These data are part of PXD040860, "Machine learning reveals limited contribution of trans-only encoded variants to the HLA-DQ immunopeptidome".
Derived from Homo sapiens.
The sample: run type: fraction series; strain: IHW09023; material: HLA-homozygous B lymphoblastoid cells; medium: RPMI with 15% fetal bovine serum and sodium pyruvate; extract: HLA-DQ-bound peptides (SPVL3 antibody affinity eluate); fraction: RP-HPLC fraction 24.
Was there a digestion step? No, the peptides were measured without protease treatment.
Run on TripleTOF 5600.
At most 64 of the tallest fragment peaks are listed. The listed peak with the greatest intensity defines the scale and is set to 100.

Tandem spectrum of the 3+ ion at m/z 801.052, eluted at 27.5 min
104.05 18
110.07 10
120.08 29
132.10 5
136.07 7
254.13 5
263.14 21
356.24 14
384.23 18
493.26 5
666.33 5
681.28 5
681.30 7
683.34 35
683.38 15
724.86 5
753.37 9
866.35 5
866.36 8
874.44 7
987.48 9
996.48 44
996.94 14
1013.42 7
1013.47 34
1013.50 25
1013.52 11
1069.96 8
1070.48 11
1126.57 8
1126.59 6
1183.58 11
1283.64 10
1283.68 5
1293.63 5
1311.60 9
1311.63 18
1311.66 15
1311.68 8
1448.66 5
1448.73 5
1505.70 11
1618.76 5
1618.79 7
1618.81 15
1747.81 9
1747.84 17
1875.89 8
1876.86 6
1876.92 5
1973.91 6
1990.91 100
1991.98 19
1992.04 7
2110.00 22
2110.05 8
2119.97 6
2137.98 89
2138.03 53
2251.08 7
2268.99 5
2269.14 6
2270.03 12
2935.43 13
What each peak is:
132.10,y1
263.14,y2
136.07,b2 2+
384.23,b3
683.34,b6
1013.47,b9
1126.57,b10
1183.58,b11
1311.63,b12
1448.66,b13
724.86,b13 2+
1505.70,b14
753.37,b14 2+
1618.79,b15
1747.84,b16
874.44,b16 2+
1876.86,b17
1991.98,b18
996.48,b18 2+
1069.96,b19 2+
2270.03,b20
254.13,b2-NH3
666.33,b6-NH3
1293.63,b12-H2O
1973.91,b18-H2O
987.48,b18-H2O 2+
356.24,a3
1283.64,a12
104.05,imm. M
110.07,imm. H
120.08,imm. F
1070.48,b19 2+ 13C
Hits:
* RNLPSDSQDLGQHGLEEDFML (prob. 99%)
Modified residues: none
Elemental formula: C101H157N29O37S
Matched intensity: 46%
Backbone bonds with an ion: 15 of 20
Source protein: Serglycin (SRGN, P10124)
Organism: Homo sapiens
Precursor neutral mass: 2400.134 Da
Order taken from the database: R1-N2, P4-D6, S7-D9